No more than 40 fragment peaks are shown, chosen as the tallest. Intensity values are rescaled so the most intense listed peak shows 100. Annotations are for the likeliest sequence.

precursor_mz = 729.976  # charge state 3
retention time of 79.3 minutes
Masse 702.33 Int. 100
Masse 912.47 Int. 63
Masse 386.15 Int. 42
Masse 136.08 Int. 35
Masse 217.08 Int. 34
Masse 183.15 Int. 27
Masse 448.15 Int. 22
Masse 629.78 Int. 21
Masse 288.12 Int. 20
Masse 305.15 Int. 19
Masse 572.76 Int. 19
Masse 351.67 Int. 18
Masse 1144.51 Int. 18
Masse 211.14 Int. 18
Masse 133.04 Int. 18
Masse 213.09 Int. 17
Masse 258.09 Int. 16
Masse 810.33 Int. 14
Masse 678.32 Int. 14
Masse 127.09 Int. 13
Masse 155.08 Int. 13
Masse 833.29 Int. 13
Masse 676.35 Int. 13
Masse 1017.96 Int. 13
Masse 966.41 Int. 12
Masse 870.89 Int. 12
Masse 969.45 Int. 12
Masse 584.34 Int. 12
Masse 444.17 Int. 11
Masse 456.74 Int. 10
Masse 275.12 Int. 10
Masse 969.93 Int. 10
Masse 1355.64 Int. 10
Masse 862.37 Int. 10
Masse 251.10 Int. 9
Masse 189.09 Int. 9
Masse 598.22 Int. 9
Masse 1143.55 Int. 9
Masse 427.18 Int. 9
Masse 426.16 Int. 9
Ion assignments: 702.33 y6 | 912.47 y8 | 386.15 internal-PC[Carbamidomethyl]Q | 217.08 b2 | 183.15 internal-PL-CO | 448.15 b4 | 288.12 b3 | 351.67 y6++ | 211.14 internal-PL | 133.04 imm(C(cam)) | 213.09 internal-PD | 258.09 internal-C[Carbamidomethyl]P | 678.32 y13++ | 833.29 b7 | 870.89 y16++ | 456.74 y8++ | 1355.64 y13 | 862.37 y16-NH3++ | 189.09 a2 | 1143.55 y11 | 427.18 internal-PAEE
Proposed peptides:
- SEAC[Carbamidomethyl]PC[Carbamidomethyl]QPDSGSPLPAEEEK (0.90)
Mods: carbamidomethylation on C4 and carbamidomethylation on C6; Calculated mass: 2186.9096 Da; Intensity explained: 64%; Taxon: Homo sapiens

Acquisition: Sample from Homo sapiens. Recorded for this sample: material: colorectal tissue, microdissected cells (FFPE); clinical group: adenoma. The sample was digested using trypsin. The technique used to fragment the peptides was HCD.